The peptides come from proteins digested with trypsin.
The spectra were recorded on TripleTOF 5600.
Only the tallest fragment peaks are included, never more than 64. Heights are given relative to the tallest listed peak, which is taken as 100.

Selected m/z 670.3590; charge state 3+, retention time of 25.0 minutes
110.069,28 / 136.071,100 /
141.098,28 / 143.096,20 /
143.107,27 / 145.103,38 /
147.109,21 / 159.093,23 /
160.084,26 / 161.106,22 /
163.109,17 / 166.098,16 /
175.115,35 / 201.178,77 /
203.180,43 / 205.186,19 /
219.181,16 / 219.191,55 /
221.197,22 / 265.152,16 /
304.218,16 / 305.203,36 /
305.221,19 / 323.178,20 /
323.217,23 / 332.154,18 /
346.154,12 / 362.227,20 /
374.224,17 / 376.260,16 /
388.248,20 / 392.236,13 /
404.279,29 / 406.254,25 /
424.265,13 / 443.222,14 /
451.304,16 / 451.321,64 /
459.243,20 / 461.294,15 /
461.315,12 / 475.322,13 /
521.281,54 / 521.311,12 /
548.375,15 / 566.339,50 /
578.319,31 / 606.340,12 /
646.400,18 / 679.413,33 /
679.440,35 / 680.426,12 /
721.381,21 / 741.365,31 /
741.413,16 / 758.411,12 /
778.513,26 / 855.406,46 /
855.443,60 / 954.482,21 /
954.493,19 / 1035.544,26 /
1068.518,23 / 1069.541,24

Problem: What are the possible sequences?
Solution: [iTRAQ8plex]-TN[Deamidated]GYNVNYVLDK[iTRAQ8plex], almost certain, 99%

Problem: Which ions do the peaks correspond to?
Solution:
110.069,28 ? / 136.071,100 ? /
141.098,28 ? / 143.096,20 ? /
143.107,27 ? / 145.103,38 ? /
147.109,21 ? / 159.093,23 ? /
160.084,26 ? / 161.106,22 ? /
163.109,17 ? / 166.098,16 ? /
175.115,35 ? / 201.178,77 ? /
203.180,43 ? / 205.186,19 ? /
219.181,16 ? / 219.191,55 ? /
221.197,22 ? / 265.152,16 ? /
304.218,16 ? / 305.203,36 ? /
305.221,19 ? / 323.178,20 ? /
323.217,23 ? / 332.154,18 ? /
346.154,12 ? / 362.227,20 ? /
374.224,17 ? / 376.260,16 ? /
388.248,20 ? / 392.236,13 ? /
404.279,29 ? / 406.254,25 b_1 /
424.265,13 ? / 443.222,14 ? /
451.304,16 ? / 451.321,64 y_1 /
459.243,20 ? / 461.294,15 ? /
461.315,12 ? / 475.322,13 ? /
521.281,54 b_2 / 521.311,12 ? /
548.375,15 ? / 566.339,50 y_2 /
578.319,31 b_3 / 606.340,12 ? /
646.400,18 ? / 679.413,33 ? /
679.440,35 y_3 / 680.426,12 ? /
721.381,21 ? / 741.365,31 b_4 /
741.413,16 ? / 758.411,12 ? /
778.513,26 y_4 / 855.406,46 b_5 /
855.443,60 ? / 954.482,21 b_6 /
954.493,19 ? / 1035.544,26 ? /
1068.518,23 b_7 / 1069.541,24 ?

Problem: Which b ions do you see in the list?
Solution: b1, b2, b3, b4, b5, b6 and b7.

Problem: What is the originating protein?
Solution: Aldose 1-epimerase (Ahy_B10g105459, A0A444X861), residues 259 to 270; the same sequence is also encoded elsewhere (other genes: 1).